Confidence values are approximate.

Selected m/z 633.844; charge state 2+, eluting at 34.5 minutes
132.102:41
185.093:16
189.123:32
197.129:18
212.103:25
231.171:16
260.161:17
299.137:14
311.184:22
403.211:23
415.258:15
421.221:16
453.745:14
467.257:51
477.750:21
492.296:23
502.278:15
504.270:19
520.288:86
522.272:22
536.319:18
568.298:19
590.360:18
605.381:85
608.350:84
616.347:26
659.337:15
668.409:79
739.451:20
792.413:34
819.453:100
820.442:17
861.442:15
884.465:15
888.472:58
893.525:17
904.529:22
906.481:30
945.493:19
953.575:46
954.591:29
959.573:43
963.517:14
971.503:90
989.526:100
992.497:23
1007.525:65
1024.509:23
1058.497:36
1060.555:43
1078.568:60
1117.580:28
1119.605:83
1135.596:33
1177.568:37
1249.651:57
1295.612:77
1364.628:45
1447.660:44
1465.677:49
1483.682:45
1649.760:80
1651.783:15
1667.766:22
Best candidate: GPRPLSPNSTAGL
ID confidence: 99%
PTMs: none
Calculated monoisotopic mass: 1265.6728 Da
Matched intensity: 33%
Bonds covered: 7 of 12
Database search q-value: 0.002
Observed mass: 1265.673 Da
Matched peaks:
132.102,y1
189.123,y2
260.161,y3
299.137,int. SPN
311.184,b3
453.745,b9^2
504.270,b10^2
568.298,b12^2
608.350,b6
659.337,y7
819.453,b8
888.472,b9-H2O
906.481,b9
989.526,b10-H2O
1007.525,b10
1060.555,b11-H2O
1078.568,b11
1117.580,b12-H2O
1135.596,b12

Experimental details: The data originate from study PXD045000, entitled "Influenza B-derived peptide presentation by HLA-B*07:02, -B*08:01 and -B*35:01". Material from Homo sapiens was analysed. The sample: strain: C1R.B*07:02; material: B-lymphoblastoid cells; genotype: transfected with HLA-B*07:02; treatment: uninfected; extract: HLA class I peptides immunopurified with W6/32 antibody; fraction: pool 3. Digestion: none; peptides measured without protease treatment. MS used: Q Exactive.